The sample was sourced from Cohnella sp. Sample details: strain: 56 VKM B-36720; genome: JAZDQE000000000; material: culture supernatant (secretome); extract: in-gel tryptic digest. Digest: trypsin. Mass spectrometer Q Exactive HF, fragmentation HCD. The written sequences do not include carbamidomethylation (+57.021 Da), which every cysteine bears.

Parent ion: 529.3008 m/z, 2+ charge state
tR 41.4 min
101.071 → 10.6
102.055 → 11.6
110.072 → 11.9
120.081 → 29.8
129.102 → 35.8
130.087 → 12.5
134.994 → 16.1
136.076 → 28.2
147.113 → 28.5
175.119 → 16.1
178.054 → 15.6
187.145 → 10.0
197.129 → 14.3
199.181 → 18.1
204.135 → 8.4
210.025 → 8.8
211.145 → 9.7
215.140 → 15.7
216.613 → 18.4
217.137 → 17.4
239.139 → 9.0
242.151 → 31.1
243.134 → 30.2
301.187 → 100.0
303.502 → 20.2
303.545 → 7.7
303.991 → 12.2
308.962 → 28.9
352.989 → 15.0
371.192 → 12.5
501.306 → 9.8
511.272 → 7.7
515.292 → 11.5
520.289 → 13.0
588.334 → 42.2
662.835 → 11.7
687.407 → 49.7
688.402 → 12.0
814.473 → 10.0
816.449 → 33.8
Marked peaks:
  147.113 y1
  204.135 y2
  301.187 y3
  501.306 y5
  588.334 y6
  687.407 y7
  816.449 y8
  242.151 b3
  371.192 b4
  129.102 y1-H2O
  130.087 y1-NH3
  101.071 a2
  520.289 prec-H2O++
  211.145 LP internal
  215.140 LE-CO internal
  243.134 LE internal
  102.055 immonium E
Candidates, best first:
1) GALEVSSLPGK (almost certain)
Modified residues: none; Calculated monoisotopic mass: 1056.5815 Da; Share of listed intensity explained: 56%; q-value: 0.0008; Source protein: DNA gyrase subunit B (gyrB, A0ABT6TT34); Protein positions: 398-408